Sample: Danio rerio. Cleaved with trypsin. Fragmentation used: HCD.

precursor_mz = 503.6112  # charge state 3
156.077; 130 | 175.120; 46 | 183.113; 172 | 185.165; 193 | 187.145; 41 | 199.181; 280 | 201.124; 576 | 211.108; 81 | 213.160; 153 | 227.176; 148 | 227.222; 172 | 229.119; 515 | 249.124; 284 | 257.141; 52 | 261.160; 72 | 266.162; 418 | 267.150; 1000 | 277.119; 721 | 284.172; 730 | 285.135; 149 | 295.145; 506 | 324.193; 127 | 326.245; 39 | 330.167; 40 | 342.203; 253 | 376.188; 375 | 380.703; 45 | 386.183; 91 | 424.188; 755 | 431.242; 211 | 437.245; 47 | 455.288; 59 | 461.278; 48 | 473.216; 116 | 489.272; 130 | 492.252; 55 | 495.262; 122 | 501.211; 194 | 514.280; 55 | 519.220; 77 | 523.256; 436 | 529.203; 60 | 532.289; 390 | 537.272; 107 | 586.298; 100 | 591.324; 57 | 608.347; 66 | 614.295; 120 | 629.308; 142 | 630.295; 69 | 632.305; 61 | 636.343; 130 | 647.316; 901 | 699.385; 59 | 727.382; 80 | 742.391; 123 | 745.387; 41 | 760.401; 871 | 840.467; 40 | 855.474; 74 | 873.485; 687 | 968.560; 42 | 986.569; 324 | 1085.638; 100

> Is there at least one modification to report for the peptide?
No, nothing to report.

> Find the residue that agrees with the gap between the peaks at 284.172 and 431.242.
The spacing comes out at 147.070. That corresponds to phenylalanine (F), residue mass 147.068.

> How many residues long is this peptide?
12 residues in total.

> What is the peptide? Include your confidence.
FFEVILIDTFHK (99%)

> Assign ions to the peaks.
[(267.150, "a2"), (647.316, "y5"), (760.401, "y6"), (424.188, "b3"), (284.172, "y2"), (277.119, "FE internal"), (873.485, "y7"), (201.124, "EV-28 internal"), (229.119, "EV internal"), (295.145, "b2"), (523.256, "b4"), (266.162, "y2-18"), (532.289, "y4"), (376.188, "FEV internal"), (986.569, "y8"), (249.124, "TF internal"), (199.181, "IL-28 internal"), (342.203, "EVI internal"), (431.242, "y3"), (501.211, "DTFH internal"), (185.165, "VI-28 internal"), (213.160, "VI internal"), (285.135, "FH internal"), (227.176, "IL internal"), (629.308, "y5-18"), (636.343, "b5"), (489.272, "FEVI internal"), (324.193, "EVI-18 internal"), (742.391, "y6-18"), (495.262, "a4"), (1085.638, "y9"), (386.183, "TFH internal"), (211.108, "EV-18 internal"), (855.474, "y7-18"), (630.295, "y5-17"), (608.347, "a5"), (455.288, "EVIL internal"), (514.280, "y4-18"), (257.141, "FH-28 internal"), (437.245, "y7(2+)"), (380.703, "y6(2+)"), (968.560, "y8-18"), (330.167, "IDT internal"), (326.245, "VIL internal")]

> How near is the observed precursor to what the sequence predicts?
Calc. m/z 503.6098, error +2.8 ppm.

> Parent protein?
Ribosomal protein L15 (rpl15, Q6DHS3), residues 129 to 140.